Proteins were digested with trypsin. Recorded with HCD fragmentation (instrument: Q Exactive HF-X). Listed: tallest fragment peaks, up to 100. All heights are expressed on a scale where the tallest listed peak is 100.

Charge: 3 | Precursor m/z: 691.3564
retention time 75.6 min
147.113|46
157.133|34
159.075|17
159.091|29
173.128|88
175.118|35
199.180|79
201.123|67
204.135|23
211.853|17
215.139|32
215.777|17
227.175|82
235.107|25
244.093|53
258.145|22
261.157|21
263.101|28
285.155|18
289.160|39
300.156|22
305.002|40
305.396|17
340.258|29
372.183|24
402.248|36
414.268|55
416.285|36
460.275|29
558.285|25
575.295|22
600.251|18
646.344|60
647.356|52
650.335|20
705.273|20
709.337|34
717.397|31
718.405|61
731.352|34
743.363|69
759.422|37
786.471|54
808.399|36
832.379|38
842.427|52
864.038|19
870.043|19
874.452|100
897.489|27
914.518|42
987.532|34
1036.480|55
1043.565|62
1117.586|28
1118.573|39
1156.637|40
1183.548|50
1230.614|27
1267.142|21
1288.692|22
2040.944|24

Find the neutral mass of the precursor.
Using (m/z − 1.00728) × 3, the mass is 2071.047 Da.

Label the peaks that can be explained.
| m/z | ion |
|---|---|
| 147.113 | y1 |
| 460.275 | y4 |
| 575.295 | y5 |
| 646.344 | y6 |
| 759.422 | y7 |
| 874.452 | y8 |
| 987.532 | y9 |
| 1230.614 | y11 |
| 558.285 | b5 |
| 743.363 | b7 |
| 372.183 | b7++ |
| 842.427 | b8 |
| 258.145 | y2-H2O |
| 285.155 | internal-NAV |
| 300.156 | internal-DLA |

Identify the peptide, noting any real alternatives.
KDNSLNAVNELDLADALEK
Confidence: confident, 99%
Likely co-fragmented peptide: LLIEQGDVVGVLK (2+), giving b2 227.175, b3 340.258, y4 416.285, y8 786.471, y10 1043.565